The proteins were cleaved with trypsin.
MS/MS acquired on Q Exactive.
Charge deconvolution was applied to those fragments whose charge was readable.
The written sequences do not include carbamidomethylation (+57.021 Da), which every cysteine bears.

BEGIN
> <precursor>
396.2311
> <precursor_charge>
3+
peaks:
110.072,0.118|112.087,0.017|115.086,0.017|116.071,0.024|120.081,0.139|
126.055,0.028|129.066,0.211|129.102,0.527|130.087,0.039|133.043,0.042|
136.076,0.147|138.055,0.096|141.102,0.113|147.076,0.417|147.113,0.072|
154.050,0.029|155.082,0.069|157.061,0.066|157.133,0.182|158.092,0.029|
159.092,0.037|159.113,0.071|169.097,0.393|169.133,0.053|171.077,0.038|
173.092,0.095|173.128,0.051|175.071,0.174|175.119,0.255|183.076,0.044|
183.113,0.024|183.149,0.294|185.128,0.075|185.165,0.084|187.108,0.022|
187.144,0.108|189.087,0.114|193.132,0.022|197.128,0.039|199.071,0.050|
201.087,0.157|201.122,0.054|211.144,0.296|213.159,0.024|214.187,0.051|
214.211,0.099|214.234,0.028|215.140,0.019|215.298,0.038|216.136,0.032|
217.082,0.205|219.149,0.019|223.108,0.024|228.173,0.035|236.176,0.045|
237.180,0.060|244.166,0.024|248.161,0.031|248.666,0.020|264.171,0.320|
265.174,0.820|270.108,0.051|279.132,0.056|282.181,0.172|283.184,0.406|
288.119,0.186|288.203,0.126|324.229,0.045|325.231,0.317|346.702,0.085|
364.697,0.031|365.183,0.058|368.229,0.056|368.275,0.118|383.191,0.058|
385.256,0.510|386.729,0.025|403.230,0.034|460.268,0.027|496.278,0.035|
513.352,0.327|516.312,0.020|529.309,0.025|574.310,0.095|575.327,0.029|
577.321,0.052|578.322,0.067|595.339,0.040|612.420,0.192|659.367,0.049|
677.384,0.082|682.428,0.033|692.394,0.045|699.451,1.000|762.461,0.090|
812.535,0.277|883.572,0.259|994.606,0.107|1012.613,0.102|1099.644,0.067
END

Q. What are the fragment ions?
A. {"175.119": "y1+ +R", "288.203": "y2+ +L", "385.256": "y3+ +P", "193.132": "y3++", "513.352": "y4+ +K", "612.420": "y5+ +V", "699.451": "y6+ +S", "812.535": "y7+ +I", "883.572": "y8+ +A", "1012.613": "y9+ +E", "1099.644": "y10+ +S", "175.071": "b2+ +SS", "158.092": "y1-NH3+", "368.229": "y3-NH3+", "248.666": "y4-NH3++", "682.428": "y6-NH3+", "994.606": "y9-H2O+", "157.061": "b2-H2O+", "147.076": "a2+", "270.108": "int(SEA-H2O)", "288.119": "int(SEA)", "112.087": "immonium R-NH3"}

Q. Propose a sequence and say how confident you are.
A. SSEAISVKPLR - confident, 99%

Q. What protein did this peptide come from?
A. RNA helicase Mov10l1 (Mov10l1, Q99MV5), residues 118 to 128.

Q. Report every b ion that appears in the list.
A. b2.